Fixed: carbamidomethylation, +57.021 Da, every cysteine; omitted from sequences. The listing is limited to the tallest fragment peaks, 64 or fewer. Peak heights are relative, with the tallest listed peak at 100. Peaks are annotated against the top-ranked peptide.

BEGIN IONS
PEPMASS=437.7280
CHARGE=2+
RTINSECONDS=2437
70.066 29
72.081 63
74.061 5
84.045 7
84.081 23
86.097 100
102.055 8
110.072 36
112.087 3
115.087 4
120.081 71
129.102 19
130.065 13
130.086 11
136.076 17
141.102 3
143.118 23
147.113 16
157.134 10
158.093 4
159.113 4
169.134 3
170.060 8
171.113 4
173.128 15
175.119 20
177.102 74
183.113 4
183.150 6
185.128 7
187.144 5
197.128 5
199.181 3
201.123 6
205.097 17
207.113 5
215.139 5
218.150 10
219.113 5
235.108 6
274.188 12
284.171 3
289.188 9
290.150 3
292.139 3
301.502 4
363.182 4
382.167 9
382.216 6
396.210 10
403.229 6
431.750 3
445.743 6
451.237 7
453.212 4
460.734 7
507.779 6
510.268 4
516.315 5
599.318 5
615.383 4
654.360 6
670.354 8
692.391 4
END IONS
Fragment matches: 147.113 = y1, 218.150 = y2, 289.188 = y3, 599.318 = y5, 670.354 = y6, 205.097 = b2, 129.102 = y1-H2O, 130.086 = y1-NH3, 201.123 = y2-NH3, 177.102 = a2, 290.150 = int FAA, 453.212 = int AYFA, 84.081 = imm(K-NH3), 120.081 = imm(F), 136.076 = imm(Y)
Top hit: GFAYFAAK
Certainty: 99%
Mods: none
Formula: C44H59N9O10
Theoretical neutral mass: 873.4385 Da
Protein's organism: Streptomyces peucetius
Precursor neutral mass: 873.441 Da
Order taken from the database: G1-F2, Y4-F5

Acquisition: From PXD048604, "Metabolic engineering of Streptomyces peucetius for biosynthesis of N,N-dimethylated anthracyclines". Organism(s): Streptomyces peucetius subsp. caesius. Cleaved with trypsin. Tandem mass spectra were obtained on Q Exactive HF by means of HCD fragmentation.